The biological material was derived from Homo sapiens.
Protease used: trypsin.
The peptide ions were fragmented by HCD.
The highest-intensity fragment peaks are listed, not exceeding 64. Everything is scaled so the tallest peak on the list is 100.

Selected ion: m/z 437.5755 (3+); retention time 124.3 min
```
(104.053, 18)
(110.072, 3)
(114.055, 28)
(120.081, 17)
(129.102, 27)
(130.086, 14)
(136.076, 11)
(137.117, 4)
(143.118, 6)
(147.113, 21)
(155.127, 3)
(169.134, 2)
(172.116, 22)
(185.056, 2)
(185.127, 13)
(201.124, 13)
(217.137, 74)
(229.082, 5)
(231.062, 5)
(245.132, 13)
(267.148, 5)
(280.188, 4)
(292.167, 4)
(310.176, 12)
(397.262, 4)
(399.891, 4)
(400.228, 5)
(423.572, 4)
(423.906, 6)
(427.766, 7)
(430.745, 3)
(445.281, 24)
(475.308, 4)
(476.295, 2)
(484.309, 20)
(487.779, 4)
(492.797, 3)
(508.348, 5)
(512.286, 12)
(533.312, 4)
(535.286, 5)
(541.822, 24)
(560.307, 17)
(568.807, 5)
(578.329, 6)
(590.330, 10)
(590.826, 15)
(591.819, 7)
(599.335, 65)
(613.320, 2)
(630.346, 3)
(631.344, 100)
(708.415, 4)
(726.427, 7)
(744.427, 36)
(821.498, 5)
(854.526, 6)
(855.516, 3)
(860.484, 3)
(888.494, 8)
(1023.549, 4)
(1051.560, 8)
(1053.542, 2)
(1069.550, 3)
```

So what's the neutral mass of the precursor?
Mass (neutral) 1309.705 Da, computed as (m/z − 1.00728) × 3.

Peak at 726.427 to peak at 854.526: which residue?
The distance between the peaks is 128.099, which fits the residue mass of lysine (K), 128.095.

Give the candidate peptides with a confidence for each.
[Acetyl]-ADDLKRFLYK (confidence 0.99)

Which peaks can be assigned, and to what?
147.11	y1+
310.18	y2+
726.43	y5+
854.53	y6+
427.77	y6++
484.31	y7++
541.82	y8++
599.34	y9++
399.89	y9+++
114.06	b1+
229.08	b2+
129.10	y1-H2O+
130.09	y1-NH3+
292.17	y2-H2O+
533.31	y8-NH3++
590.33	y9-H2O++
590.83	y9-NH3++
120.08	F immonium
136.08	Y immonium
400.23	y9+++ isotope